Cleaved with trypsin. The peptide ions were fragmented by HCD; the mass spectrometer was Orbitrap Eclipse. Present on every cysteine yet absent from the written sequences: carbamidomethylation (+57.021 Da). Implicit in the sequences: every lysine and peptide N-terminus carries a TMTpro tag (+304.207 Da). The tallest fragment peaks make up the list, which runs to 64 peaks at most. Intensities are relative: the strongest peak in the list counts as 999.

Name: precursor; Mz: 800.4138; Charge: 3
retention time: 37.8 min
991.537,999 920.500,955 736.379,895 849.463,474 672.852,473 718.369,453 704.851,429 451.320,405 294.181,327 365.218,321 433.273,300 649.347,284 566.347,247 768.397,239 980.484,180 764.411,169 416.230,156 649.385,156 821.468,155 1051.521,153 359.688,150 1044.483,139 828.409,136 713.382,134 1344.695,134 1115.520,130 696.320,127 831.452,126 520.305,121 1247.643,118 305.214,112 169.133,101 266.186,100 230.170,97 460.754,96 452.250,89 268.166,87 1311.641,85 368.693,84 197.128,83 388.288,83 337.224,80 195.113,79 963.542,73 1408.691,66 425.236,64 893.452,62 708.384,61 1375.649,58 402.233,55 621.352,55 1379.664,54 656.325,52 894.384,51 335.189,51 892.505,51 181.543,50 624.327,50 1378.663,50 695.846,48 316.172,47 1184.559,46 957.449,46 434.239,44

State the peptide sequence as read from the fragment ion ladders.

The 3+ precursor at m/z 800.4138 corresponds to a neutral mass of 2398.220 Da.

y series (read from the C-terminus; start 19.018, water plus a proton):
y1 451.320: +432.302 = K(+304.21)
y2 566.347: +115.027 = D
y3 713.382: +147.035 = M(+15.99)
y4 828.409: +115.027 = D
y5 957.449: +129.040 = E
y6 1044.483: +87.034 = S
y7 1115.520: +71.037 = A
y9 1311.641: +196.121 = tentatively P + V, order unknown
y10 1408.691: +97.050 = P
From the final y ion to the whole peptide (MH+): 990.54 = residues left unassigned

b ladder as read from the N-terminus, with a proton (1.007) as the base:
b1 433.273: +432.266 = Q with the terminal +304.21
b2 520.305: +87.032 = S
b3 649.347: +129.042 = E
b4 736.379: +87.032 = S
b5 849.463: +113.084 = L/I
b6 920.500: +71.037 = A
b7 991.537: +71.037 = A

Putting the steps together: QSESLAAP<196.121>ASEDM(+15.99)DK. This is not a full sequence. Any L could be I.

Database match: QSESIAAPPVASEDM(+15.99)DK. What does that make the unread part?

196.121 Da is PV, whose residues add up to 196.121.
Total: 2398.218 Da calculated, 2398.220 Da from the precursor.

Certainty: 0.99
Annotated peaks: 169.133 = int PV-CO, 195.113 = int PP, 197.128 = int PV, 268.166 = int PVA, 294.181 = int PPV, 305.214 = whole tag, 365.218 = int APPV, 433.273 = b1, 451.320 = y1, 452.250 = int PPVAS, 520.305 = b2, 566.347 = y2, 621.352 = a3, 624.327 = y9-CH4SO^2, 649.347 = b3, 649.385 = y3-CH4SO, 656.325 = y9^2, 672.852 = y10-CH4SO^2, 695.846 = y10-H2O^2, 704.851 = y10^2, 708.384 = a4, 713.382 = y3, 718.369 = b4-H2O, 736.379 = b4, 764.411 = y4-CH4SO, 821.468 = a5, 828.409 = y4, 831.452 = b5-H2O, 849.463 = b5, 892.505 = a6, 893.452 = y5-CH4SO, 920.500 = b6, 957.449 = y5, 963.542 = a7, 980.484 = y6-CH4SO, 991.537 = b7, 1044.483 = y6, 1051.521 = y7-CH4SO, 1115.520 = y7, 1247.643 = y9-CH4SO, 1311.641 = y9, 1344.695 = y10-CH4SO, 1408.691 = y10